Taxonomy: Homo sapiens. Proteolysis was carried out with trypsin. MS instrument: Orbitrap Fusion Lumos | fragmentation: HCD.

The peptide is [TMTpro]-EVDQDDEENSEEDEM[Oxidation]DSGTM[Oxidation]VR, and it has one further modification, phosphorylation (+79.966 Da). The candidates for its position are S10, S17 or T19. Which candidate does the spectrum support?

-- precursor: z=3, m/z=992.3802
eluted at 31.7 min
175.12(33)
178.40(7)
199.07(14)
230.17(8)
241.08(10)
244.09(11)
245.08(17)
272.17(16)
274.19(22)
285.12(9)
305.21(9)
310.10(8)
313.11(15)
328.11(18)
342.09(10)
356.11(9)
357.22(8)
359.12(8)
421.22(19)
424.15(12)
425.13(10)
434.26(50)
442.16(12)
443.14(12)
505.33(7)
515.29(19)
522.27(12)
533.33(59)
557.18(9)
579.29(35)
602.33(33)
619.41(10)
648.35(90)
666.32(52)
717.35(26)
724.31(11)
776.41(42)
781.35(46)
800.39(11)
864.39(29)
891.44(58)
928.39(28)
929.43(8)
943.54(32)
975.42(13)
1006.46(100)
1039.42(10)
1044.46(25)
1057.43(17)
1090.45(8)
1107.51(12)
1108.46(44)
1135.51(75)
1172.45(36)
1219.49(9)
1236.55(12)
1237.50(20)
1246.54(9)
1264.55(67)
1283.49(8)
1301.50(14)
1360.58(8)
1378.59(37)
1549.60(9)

So it is S10: [TMTpro]-EVDQDDEENS[Phospho]EEDEM[Oxidation]DSGTM[Oxidation]VR. y6 at 666.32, y7 at 781.35 and y10 at 1172.45 can be explained by S10 but not by S17. Localization to S10 is in line with y6 at 666.32, y7 at 781.35 and y10 at 1172.45; localization to T19 is not.

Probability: 0.99
Peak annotations:
175.12: y1
244.09: int DQ
245.08: int DE
274.19: y2
305.21: cleaved tag
357.22: y3-CH4SO
359.12: int DQD
421.22: y3
434.26: b1
505.33: a2
515.29: y5-CH4SO
522.27: y4
533.33: b2
579.29: y5
602.33: y6-CH4SO
648.35: b3
666.32: y6
717.35: y7-CH4SO
776.41: b4
781.35: y7
864.39: y8-CH4SO
891.44: b5
928.39: y8
1006.46: b6
1039.42: y9-H2O
1057.43: y9
1107.51: a7
1108.46: y10-CH4SO
1135.51: b7
1172.45: y10
1236.55: a8
1237.50: y11-CH4SO
1246.54: b8-H2O
1264.55: b8
1283.49: y11-H2O
1301.50: y11
1360.58: b9-H2O
1378.59: b9